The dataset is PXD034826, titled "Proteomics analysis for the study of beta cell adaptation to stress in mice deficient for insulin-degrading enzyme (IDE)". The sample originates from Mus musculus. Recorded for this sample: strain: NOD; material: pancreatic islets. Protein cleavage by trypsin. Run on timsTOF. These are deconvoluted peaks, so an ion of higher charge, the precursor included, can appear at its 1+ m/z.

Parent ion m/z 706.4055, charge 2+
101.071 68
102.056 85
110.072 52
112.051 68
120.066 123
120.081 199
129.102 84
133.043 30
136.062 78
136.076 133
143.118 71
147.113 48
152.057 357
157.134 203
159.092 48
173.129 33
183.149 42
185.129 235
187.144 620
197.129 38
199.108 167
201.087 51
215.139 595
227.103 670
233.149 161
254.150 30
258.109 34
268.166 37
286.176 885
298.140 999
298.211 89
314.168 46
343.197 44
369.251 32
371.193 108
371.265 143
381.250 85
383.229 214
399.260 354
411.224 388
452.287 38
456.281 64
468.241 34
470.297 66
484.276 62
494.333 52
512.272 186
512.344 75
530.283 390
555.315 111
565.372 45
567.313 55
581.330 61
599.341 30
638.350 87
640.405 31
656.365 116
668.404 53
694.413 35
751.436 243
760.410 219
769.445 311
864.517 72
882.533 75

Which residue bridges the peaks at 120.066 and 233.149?
Between the peaks lies a gap of 113.083, matching leucine or isoleucine (L/I), for which the residue mass is 113.084.

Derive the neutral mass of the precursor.
It is 1410.796 Da, since (m/z − 1.00728) × 2 gives that value.

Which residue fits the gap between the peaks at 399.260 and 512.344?
gap=113.084; residue=leucine or isoleucine (L/I); residue mass=113.084

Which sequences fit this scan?
TIAIIAEGIPEALT (confidence 99%)

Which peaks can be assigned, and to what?
102.056 (y1-H2O), 120.066 (y1), 157.134 (internal IA-CO), 185.129 (internal IA), 187.144 (a2), 197.129 (b2-H2O), 199.108 (internal PE-CO), 201.087 (internal AE), 215.139 (b2), 227.103 (internal PE), 233.149 (y2), 258.109 (internal AEG), 268.166 (b3-H2O), 286.176 (b3), 298.140 (internal PEA), 298.211 (internal IAI), 314.168 (internal IAE), 369.251 (internal AIIA), 371.193 (internal IAEG), 371.265 (a4), 381.250 (b4-H2O), 399.260 (b4), 411.224 (internal IPEA), 494.333 (b5-H2O), 512.272 (y5-H2O), 512.344 (b5), 530.283 (y5), 565.372 (b6-H2O), 694.413 (b7-H2O), 751.436 (b8-H2O), 769.445 (b8), 864.517 (b9-H2O), 882.533 (b9)